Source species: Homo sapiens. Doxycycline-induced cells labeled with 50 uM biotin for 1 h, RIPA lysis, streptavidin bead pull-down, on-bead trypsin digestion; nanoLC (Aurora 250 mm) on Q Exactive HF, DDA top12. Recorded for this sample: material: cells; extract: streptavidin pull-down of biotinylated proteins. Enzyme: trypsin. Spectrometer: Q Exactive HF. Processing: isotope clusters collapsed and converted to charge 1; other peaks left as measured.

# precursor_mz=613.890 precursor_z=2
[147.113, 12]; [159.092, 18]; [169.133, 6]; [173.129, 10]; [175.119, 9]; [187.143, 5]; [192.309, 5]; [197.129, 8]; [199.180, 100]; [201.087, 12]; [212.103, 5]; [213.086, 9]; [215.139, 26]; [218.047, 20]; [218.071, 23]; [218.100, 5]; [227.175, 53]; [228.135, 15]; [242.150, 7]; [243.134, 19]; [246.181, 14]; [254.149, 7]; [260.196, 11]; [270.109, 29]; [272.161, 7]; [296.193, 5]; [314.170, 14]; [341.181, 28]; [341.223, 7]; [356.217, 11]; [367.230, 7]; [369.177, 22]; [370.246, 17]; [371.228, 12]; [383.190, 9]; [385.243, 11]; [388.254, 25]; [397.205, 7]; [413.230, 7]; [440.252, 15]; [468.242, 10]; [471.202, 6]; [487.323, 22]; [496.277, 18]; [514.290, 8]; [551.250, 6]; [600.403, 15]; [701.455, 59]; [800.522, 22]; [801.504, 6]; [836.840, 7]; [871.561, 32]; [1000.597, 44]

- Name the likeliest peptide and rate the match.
  ILEAVTLVQLK
Estimated confidence: 0.99

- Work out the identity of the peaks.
  y1 at 147.113; TL-CO internal at 187.143; TL-H2O internal at 197.129; a2 at 199.180; EA internal at 201.087; TL internal at 215.139; b2 at 227.175; VQ internal at 228.135; QL internal at 242.150; LE internal at 243.134; AVT-H2O internal at 254.149; y2 at 260.196; AVT internal at 272.161; LEA internal at 314.170; b3 at 356.217; y3-H2O at 370.246; y3-NH3 at 371.228; AVTL internal at 385.243; y3 at 388.254; y4 at 487.323; y5 at 600.403; y6 at 701.455; y7 at 800.522; y8 at 871.561; y9 at 1000.597

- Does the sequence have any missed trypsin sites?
  Zero missed sites.

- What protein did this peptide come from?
  Protein TASOR 2 (TASOR2, Q5VWN6), residues 2289 to 2299.